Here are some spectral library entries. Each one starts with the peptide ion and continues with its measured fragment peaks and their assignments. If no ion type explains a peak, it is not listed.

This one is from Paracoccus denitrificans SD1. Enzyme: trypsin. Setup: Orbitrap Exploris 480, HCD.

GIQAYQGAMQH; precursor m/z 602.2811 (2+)
(84.045 27.8) <Q-NH3 immonium>
(86.097 54.3) <L/I immonium>
(101.071 78.2) <Q immonium>
(110.072 27.6) <H immonium>
(136.076 32.7) <Y immonium>
(143.118 100.0) <a2>
(156.077 52.9) <y1>
(171.113 39.8) <b2>
(266.123 5.6) <y2-H2O>
(267.107 21.6) <y2-NH3>
(284.132 12.3) <y2>
(299.171 50.0) <b3>
(363.163 15.8) <internal QAY>
(370.210 21.7) <b4>
(415.172 18.2) <y3>
(486.205 5.9) <y4>
(508.719 13.1) <y9-NH3²⁺>
(543.234 42.3) <y5>
(654.262 27.3) <y6-NH3>
(671.286 5.8) <y6>
(834.353 33.5) <y7>
(1016.424 6.4) <y9-NH3>
Probability correct: 99%

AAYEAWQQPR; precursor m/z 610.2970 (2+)
(101.071 3.9) <Q immonium>
(102.055 3.5) <E immonium>
(115.087 14.3) <a2>
(136.076 100.0) <Y immonium>
(143.082 14.9) <b2>
(159.091 3.2) <W immonium>
(175.119 12.1) <y1>
(207.112 6.5) <internal AY-CO>
(235.107 4.7) <internal AY>
(255.145 3.1) <y2-NH3>
(265.118 14.3) <internal YE-CO>
(272.172 26.0) <y2>
(293.113 26.8) <internal YE>
(306.144 12.7) <b3>
(364.150 14.6) <internal AYE>
(400.231 15.3) <y3>
(407.191 4.0) <a4>
(435.188 7.8) <b4>
(506.225 4.4) <b5>
(511.261 3.3) <y4-NH3>
(528.289 25.6) <y4>
(714.368 48.2) <y5>
(768.381 2.9) <y6-NH3>
(785.405 56.5) <y6>
(896.435 4.7) <y7-H2O>
(914.449 34.9) <y7>
(1077.509 13.4) <y8>
Probability correct: 99%

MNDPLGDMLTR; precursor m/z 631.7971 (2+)
(104.053 59.0) <M immonium>
(175.119 8.1) <y1>
(183.149 10.1) <internal PL-CO>
(185.092 3.8) <internal DP-CO>
(202.082 2.8) <internal ND-CO>
(211.144 6.2) <internal PL>
(213.087 5.5) <internal DP>
(218.096 3.4) <a2>
(229.064 9.2) <b2-NH3>
(230.077 11.6) <internal ND>
(245.129 1.1) <internal ML>
(246.091 21.0) <b2>
(276.166 4.3) <y2>
(326.171 2.4) <internal DPL>
(344.091 11.8) <b3-NH3>
(361.117 25.9) <b3>
(383.193 3.2) <internal DPLG>
(389.251 2.7) <y3>
(441.143 4.4) <b4-NH3>
(451.741 34.6) <y8²⁺>
(458.170 2.3) <b4>
(509.257 3.9) <y9²⁺>
(520.291 19.2) <y4>
(571.258 1.1) <b5>
(635.318 7.5) <y5>
(692.339 53.3) <y6>
(805.422 28.0) <y7>
(884.465 2.2) <y8-H2O>
(885.457 2.2) <y8-NH3>
(902.476 100.0) <y8>
(1017.502 24.7) <y9>
(1131.543 8.1) <y10>
Probability correct: 99%

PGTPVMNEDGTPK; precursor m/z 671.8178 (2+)
(127.086 8.6) <a2>
(129.103 11.7) <y1-H2O>
(147.113 10.0) <y1>
(155.081 100.0) <b2>
(159.076 6.1) <internal GT>
(169.133 24.5) <internal PV-CO>
(197.128 31.6) <internal PV>
(228.134 10.3) <a3>
(244.165 48.6) <y2>
(256.128 68.8) <b3>
(353.183 7.0) <b4>
(402.236 11.0) <y4>
(535.255 6.6) <y10-H2O²⁺>
(544.257 45.0) <y10²⁺>
(585.776 11.5) <y11-H2O²⁺>
(662.811 31.1) <p-H2O²⁺>
(760.341 26.4) <y7>
(891.386 49.9) <y8>
(990.455 13.2) <y9>
(1069.506 10.9) <y10-H2O>
(1087.507 85.6) <y10>
Probability correct: 99%